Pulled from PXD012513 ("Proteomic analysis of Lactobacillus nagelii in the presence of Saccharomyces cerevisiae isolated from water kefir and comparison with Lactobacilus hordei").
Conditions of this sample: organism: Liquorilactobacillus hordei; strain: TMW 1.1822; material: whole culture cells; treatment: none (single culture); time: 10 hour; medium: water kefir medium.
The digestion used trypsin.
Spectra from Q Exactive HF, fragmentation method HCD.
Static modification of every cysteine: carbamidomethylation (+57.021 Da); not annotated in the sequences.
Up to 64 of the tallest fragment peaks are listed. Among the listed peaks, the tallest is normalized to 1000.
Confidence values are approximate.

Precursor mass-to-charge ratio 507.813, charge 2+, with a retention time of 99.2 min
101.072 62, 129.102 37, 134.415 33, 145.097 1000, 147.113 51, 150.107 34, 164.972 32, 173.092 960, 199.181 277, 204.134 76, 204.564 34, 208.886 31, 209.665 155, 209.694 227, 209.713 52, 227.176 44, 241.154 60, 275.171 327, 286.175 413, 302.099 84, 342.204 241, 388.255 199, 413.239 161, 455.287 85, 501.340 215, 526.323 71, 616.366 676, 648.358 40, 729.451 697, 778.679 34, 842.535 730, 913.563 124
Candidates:
  TALIDILAGK	99%
Modified residues: none
Calculated monoisotopic mass: 1013.6121 Da
Bond coverage: 8 of 9
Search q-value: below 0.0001
From protein: Teichoic acid ABC transporter ATP-binding protein (BSQ49_08805, A0A3S6QT21)
Position in protein: 62-71
Protein's organism: Liquorilactobacillus hordei
Order taken from the database: T1-A2
Assigned peaks:
147.113	y(1)+
204.134	y(2)+
275.171	y(3)+
388.255	y(4)+
501.340	y(5)+
616.366	y(6)+
729.451	y(7)+
842.535	y(8)+
173.092	b(2)+
286.175	b(3)+
129.102	y(1)-H2O+
145.097	a(2)+
199.181	internal LI-CO
227.176	internal LI
342.204	internal LID
413.239	internal ALID
455.287	internal LIDI